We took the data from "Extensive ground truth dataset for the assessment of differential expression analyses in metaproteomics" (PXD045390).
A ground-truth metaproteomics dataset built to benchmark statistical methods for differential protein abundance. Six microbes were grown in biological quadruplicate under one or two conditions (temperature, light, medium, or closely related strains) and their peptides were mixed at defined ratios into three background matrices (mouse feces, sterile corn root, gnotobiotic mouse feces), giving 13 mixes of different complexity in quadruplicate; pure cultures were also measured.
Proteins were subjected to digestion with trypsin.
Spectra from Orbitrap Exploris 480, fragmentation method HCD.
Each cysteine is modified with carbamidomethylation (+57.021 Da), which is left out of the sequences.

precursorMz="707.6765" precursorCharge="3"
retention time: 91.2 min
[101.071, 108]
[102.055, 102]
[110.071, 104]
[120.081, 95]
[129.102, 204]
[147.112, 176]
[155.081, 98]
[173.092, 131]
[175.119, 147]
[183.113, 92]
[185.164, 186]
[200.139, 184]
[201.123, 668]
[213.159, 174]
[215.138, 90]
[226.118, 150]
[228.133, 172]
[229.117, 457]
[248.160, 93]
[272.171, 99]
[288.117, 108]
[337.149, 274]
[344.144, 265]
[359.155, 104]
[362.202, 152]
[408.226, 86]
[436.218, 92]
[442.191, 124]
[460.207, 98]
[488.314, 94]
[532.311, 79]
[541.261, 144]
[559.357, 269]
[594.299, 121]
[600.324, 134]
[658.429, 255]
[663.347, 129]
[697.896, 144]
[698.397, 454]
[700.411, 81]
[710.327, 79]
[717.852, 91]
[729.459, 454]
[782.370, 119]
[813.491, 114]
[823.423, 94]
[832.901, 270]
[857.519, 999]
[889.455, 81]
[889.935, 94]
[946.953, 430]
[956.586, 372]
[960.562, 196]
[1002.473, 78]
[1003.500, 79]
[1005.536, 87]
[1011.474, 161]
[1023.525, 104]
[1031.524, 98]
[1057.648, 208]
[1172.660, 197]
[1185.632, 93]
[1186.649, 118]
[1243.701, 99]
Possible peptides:
1) VEDLTENEWDKVMAVNTK	99%
Molecular formula: C91H145N23O33S | Monoisotopic mass: 2120.0096 Da | Precursor error: -0.9 ppm | Intensity explained: 32% | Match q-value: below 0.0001
Ions assigned: 102.055: imm(E), 129.102: y1-H2O, 147.112: y1, 173.092: y3-NH3(2+), 201.123: a2, 229.117: b2, 248.160: y2, 344.144: b3, 362.202: y3, 532.311: y5, 663.347: y6, 717.852: y12(2+), 782.370: y13(2+), 832.901: y14(2+), 946.953: y16(2+), 1002.473: y17-H2O(2+), 1005.536: y9, 1011.474: y17(2+)
Apparently also in the isolation window: ATADTVQAVATLVR/2 at m/z 708.40, with 175.119: y1, 359.155: b4, 488.314: y4, 559.357: y5, 729.459: y7, 857.519: y8, 956.586: y9, 1172.660: y11, 1243.701: y12